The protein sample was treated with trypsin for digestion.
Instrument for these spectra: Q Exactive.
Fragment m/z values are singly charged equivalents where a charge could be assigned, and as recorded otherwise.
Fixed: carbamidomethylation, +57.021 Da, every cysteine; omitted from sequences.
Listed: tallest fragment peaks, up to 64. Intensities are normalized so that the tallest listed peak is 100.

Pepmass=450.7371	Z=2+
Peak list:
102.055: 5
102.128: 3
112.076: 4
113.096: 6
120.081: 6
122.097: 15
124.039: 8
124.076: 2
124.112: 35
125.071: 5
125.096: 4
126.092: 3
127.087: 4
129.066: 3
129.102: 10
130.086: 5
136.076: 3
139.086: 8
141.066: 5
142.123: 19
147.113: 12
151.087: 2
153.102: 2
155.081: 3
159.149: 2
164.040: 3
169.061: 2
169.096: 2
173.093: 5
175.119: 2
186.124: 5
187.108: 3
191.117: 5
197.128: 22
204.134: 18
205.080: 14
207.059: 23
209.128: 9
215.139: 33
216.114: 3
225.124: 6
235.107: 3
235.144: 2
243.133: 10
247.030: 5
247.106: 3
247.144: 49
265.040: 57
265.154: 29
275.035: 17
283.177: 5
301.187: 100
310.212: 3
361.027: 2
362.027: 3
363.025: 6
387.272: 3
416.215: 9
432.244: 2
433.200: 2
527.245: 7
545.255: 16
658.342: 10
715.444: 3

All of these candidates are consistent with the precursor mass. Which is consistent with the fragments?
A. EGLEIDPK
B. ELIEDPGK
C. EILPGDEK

B

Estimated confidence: 99%
Fragment matches: y1 (147.113) | y2 (204.134) | y3 (301.187) | y4 (416.215) | y5 (545.255) | y6 (658.342) | b2 (243.133) | y1-H2O (129.102) | y1-NH3 (130.086) | y2-H2O (186.124) | y2-NH3 (187.108) | y3-H2O (283.177) | y5-H2O (527.245) | b2-H2O (225.124) | a1 (102.055) | a2 (215.139)